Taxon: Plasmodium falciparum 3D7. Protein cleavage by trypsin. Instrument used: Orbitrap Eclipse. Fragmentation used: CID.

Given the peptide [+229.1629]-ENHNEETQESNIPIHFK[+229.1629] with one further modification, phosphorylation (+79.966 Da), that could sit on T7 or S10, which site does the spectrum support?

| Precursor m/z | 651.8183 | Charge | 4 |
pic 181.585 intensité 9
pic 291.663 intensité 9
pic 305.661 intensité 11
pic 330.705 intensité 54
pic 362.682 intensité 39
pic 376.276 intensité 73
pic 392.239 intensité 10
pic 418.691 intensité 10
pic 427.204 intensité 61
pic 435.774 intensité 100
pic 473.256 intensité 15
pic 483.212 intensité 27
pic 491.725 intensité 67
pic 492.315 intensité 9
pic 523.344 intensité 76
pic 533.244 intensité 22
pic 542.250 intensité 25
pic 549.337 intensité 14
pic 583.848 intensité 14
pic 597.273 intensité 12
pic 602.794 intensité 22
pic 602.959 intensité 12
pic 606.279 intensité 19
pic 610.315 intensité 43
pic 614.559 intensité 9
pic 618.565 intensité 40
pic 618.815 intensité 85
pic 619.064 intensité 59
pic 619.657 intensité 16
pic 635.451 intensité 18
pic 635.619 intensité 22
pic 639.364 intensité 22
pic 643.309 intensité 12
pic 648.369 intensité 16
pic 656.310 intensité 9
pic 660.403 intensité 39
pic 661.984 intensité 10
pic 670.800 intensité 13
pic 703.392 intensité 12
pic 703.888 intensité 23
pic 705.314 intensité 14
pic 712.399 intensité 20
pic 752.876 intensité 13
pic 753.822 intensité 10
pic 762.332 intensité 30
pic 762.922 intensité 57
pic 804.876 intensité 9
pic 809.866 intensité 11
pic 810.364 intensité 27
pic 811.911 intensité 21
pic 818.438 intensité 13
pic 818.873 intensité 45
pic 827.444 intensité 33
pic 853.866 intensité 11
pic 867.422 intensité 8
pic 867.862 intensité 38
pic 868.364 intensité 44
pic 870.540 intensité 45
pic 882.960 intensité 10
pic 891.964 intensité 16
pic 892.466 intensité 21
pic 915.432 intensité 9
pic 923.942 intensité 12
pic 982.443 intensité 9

b7++ at 542.250, b8++ at 606.279 and b9++ at 670.800 can be explained by S10 but not by T7. The peptide is [+229.1629]-ENHNEETQES[+79.9663]NIPIHFK[+229.1629]; the site is S10.

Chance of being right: 0.99
Identified fragments: b3++ at 305.661, y3++ at 330.705, b4++ at 362.682, y1 at 376.276, b5-NH3++ at 418.691, b5++ at 427.204, y5++ at 435.774, b2 at 473.256, b6-NH3++ at 483.212, b6++ at 491.725, y6++ at 492.315, y2 at 523.344, b7-H2O++ at 533.244, b7++ at 542.250, y7++ at 549.337, y8-H3PO4++ at 583.848, b8-H2O++ at 597.273, b8++ at 606.279, b3 at 610.315, y9-H3PO4++ at 648.369, y3 at 660.403, b9++ at 670.800, b10-H3PO4++ at 705.314, y10-H3PO4++ at 712.399, y10-NH3++ at 752.876, b11-H3PO4++ at 762.332, y11-H3PO4++ at 762.922, y11++ at 811.911, b12-H3PO4++ at 818.873, y12-H3PO4++ at 827.444, y12-H2O++ at 867.422, b12++ at 867.862, b12++ iso1 at 868.364, y5 at 870.540, y13-H3PO4++ at 891.964, y13-H3PO4++ iso1 at 892.466, b14-H3PO4++ at 923.942, b6 at 982.443